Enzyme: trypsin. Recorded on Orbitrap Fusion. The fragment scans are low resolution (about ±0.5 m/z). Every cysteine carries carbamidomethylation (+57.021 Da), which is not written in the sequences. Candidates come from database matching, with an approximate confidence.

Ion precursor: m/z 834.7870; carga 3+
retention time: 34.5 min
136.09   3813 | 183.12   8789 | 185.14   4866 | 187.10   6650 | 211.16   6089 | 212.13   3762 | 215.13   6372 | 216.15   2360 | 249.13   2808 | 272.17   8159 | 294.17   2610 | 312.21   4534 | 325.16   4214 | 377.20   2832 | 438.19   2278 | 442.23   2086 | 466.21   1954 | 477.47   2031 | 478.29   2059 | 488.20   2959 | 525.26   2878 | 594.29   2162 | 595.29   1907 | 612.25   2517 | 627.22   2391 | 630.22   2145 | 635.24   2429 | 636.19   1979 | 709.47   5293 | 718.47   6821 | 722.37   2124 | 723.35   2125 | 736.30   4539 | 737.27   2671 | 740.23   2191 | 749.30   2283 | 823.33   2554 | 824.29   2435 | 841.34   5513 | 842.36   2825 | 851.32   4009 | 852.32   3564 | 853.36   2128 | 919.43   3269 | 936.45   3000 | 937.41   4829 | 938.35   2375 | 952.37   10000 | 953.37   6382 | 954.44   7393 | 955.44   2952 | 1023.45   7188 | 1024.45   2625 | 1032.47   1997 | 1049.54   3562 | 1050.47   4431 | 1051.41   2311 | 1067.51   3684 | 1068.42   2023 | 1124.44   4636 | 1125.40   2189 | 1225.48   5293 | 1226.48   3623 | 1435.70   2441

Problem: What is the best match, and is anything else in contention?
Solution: TLLNTSPNLLPITTATDTFNNLK [confident, 99%]

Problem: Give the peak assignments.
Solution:
952.37: y(8)
954.44: b(9)
1023.45: y(9)
718.47: y(13)++
187.10: a(2)
953.37: y(8) iso1
215.13: b(2)
841.34: b(8)
1225.48: y(11)
937.41: y(17)++ or b(9)-NH3
1124.44: y(10)
736.30: y(6)
1050.47: b(10)-NH3
851.32: y(7)
1067.51: b(10)
1226.48: y(11) iso1
1049.54: b(10)-H2O
936.45: b(9)-H2O
488.20: y(4)
955.44: b(9) iso1
842.36: b(8) iso1
737.27: y(6) iso1
1024.45: y(9) iso1
823.33: b(8)-H2O
612.25: b(6)-H2O
1435.70: y(13)
635.24: y(5)
1051.41: b(10)-NH3 iso1
740.23: b(14)++
1125.40: y(10) iso1
630.22: b(6)
442.23: b(4)
1068.42: b(10) iso1

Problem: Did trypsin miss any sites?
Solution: It has none.

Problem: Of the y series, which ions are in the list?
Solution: y4, y5, y6, y7, y8, y9, y10, y11 and y13.

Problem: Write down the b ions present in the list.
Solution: b2, b4, b6, b8, b9, b10 and b14.